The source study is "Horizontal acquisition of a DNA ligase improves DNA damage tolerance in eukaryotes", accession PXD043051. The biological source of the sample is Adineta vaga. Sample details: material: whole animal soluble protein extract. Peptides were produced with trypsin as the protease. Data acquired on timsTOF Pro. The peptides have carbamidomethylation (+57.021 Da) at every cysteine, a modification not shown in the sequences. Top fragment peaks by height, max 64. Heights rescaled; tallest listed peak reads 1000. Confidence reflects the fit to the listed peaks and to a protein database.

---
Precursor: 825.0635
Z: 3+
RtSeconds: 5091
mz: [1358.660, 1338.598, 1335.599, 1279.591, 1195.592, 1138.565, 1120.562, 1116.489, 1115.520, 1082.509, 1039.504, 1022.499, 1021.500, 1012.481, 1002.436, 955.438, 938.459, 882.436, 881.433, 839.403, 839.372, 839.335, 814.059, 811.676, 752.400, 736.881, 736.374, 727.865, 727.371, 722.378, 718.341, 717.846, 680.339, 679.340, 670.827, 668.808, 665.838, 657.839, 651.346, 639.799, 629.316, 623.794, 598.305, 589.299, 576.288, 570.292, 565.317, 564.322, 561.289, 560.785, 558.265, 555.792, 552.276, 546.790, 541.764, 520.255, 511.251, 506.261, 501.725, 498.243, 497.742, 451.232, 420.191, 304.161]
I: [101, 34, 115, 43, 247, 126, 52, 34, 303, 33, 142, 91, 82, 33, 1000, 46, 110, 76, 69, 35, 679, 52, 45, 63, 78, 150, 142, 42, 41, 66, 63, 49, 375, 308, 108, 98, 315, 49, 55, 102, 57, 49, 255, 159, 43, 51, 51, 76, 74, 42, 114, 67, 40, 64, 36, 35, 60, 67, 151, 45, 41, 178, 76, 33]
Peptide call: LSVDHVTEGTVGYIYCDLFER, almost certain, 99%
PTMs: only the fixed ones; Molecular formula: C110H165N27O36S; Matched intensity: 74%; Backbone bonds with an ion: 15 of 20
Fragment matches:
ion	m/z
y(2)	304.161
y(6)(2+)	420.191
y(3)	451.232
y(7)(2+)	501.725
b(10)-H2O(2+)	511.251
b(10)(2+)	520.255
b(5)	552.276
y(8)(2+)	558.265
b(11)-H2O(2+)	560.785
y(4)	564.322
b(12)-H2O(2+)	589.299
b(12)(2+)	598.305
y(9)(2+)	639.799
b(6)	651.346
b(13)-H2O(2+)	670.827
y(5)	679.340
y(11)(2+)	717.846
y(11)(2+) 13C	718.341
b(14)-H2O(2+)	727.371
b(14)(2+)	736.374
b(14)(2+) 13C	736.881
b(7)	752.400
y(6)	839.372
b(8)	881.433
b(8) 13C	882.436
b(9)	938.459
b(17)(2+)	955.438
y(7)	1002.436
b(10)-H2O	1021.500
b(10)-H2O 13C	1022.499
b(10)	1039.504
y(8)	1115.520
b(11)-H2O	1120.562
b(11)	1138.565
b(12)	1195.592
y(10)	1335.599
b(13)	1358.660